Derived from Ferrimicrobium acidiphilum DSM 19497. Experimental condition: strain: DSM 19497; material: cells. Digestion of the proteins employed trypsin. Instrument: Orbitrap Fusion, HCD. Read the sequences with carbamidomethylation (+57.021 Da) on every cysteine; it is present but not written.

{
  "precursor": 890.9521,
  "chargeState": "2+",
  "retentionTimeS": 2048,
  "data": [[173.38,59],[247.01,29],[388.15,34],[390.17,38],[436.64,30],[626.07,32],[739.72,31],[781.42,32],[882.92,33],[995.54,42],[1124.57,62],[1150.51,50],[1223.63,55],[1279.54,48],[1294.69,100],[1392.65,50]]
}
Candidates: {"SANDVAVETITLQYEK": "90%"}
Elemental formula: C77H125N19O29
Explained intensity: 45%
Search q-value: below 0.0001
From protein: T4-like virus tail tube protein gp19 (FEAC_09130, A0A0D8FVS7)
Organism: Ferrimicrobium acidiphilum
Precursor neutral mass: 1779.890 Da
Specificity: one end was not made by the enzyme
Order not shown by the fragments: S1-D4, T9-I10, T11-K16
Assigned peaks: 388.15 = b4; 781.42 = y6; 995.54 = y8; 1124.57 = y9; 1223.63 = y10; 1294.69 = y11